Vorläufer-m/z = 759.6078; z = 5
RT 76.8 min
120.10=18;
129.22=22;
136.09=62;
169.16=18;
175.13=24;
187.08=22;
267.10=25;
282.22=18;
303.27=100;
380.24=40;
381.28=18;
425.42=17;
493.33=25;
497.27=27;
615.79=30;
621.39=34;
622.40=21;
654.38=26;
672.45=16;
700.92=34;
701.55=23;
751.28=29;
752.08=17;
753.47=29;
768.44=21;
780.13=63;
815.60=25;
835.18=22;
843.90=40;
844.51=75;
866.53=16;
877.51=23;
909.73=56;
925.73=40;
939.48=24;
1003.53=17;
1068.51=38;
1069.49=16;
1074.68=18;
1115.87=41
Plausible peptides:
1) EHLIQFGGGEPVDGKPIAVYGAGTGLGVAHLVHVDKR, 99%
Modified residues: none
Chemical formula: C171H269N49O49
Calculated monoisotopic mass: 3793.0064 Da
Precursor mass error: -1.0 ppm
Share of listed intensity explained: 71%
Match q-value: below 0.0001
Observed mass: 3793.003 Da
Order not fixed by the main ion series: E1-H2, V12-K15, P16-V19, Y20-G21, G23-T24, L26-V28, H33-D35
Fragment matches:
imm. F	120.10
imm. Y	136.09
y1	175.13
b2	267.10
y2	303.27
b3	380.24
b4	493.33
b5	621.39
y5	654.38
y12^2	672.45
y13^2	700.92
y6	753.47
b6	768.44
y15^2	780.13
y16^2	815.60
y17^2 or y25^3	843.90
y7	866.53
y26^3	877.51
y27^3	909.73
y18^2	925.73
b9	939.48
y8	1003.53
b10	1068.51
b10 isotope	1069.49
y9	1074.68
y22^2	1115.87

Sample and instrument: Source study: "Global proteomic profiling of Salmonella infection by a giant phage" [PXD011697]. The sample is from Salmonella phage SPN3US. Experimental condition: material: cells; medium: M9CA medium with glucose. Protease used: trypsin. The mass spectrometer was Orbitrap Fusion Lumos. Fragment masses are of low resolution, good to about 0.5 m/z.